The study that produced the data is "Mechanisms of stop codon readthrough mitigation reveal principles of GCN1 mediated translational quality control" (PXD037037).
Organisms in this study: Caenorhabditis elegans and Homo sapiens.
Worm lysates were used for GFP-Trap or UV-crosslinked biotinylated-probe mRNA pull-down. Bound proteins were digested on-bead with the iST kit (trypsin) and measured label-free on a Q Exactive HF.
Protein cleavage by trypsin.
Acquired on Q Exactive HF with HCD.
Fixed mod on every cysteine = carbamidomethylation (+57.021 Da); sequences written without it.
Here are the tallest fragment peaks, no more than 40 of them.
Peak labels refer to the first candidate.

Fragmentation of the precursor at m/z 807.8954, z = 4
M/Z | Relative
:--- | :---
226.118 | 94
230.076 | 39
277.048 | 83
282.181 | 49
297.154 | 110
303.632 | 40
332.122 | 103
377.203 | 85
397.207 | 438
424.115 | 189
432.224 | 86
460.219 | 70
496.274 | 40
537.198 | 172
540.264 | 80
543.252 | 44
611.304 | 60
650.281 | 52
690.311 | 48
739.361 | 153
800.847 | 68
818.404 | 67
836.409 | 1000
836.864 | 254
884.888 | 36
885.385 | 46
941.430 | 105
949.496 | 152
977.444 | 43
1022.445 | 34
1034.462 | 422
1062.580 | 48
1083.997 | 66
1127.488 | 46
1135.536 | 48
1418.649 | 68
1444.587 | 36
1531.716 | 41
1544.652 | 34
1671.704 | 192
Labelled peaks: none made
Rank 1: no peptide assigned